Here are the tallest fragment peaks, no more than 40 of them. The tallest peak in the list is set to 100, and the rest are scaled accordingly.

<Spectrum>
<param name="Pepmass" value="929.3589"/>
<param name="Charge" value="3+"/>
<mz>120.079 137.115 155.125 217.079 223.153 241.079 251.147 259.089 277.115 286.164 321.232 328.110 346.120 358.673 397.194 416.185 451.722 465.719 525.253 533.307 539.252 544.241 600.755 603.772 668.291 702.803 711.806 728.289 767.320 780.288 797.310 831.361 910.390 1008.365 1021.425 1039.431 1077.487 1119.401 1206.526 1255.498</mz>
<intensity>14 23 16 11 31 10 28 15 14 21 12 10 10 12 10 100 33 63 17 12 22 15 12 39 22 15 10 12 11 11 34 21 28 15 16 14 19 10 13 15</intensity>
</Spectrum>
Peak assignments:
  120.079 imm F
  137.115 y1-H2O
  155.125 y1
  217.079 int ES
  223.153 a2
  241.079 int EE-H2O
  251.147 b2
  259.089 int EE
  277.115 int FE
  286.164 y2
  328.110 int EES-H2O
  346.120 int EES
  358.673 b6++
  397.194 y3-H2O
  416.185 b7++
  465.719 b8++
  539.252 b9++
  544.241 y4
  603.772 b10++
  668.291 b11++
  702.803 b12-H2O++
  711.806 b12++
  728.289 y6-H3PO4
  767.320 b13-H2O++
  831.361 b7
  1008.365 y8-H3PO4
  1077.487 b9
  1206.526 b10
First choice: HIVNHDDVFEESEELS[Phospho]S[Phospho]DEEMK[Label:13C(6)15N(2)]
Confidence: 80%
Other contenders: HIVNHDDVFEES[Phospho]EELSS[Phospho]DEEMK[Label:13C(6)15N(2)], probability 15%; HIVNHDDVFEES[Phospho]EELS[Phospho]SDEEMK[Label:13C(6)15N(2)], probability 5%
The site of the modification is ambiguous.
Protein: Erbin (ERBIN, Q96RT1) | Taxon: Homo sapiens

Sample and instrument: Sample origin: Homo sapiens. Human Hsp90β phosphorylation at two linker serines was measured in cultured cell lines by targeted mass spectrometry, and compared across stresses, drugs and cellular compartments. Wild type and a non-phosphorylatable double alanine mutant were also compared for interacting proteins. These spectra were measured on Orbitrap Fusion.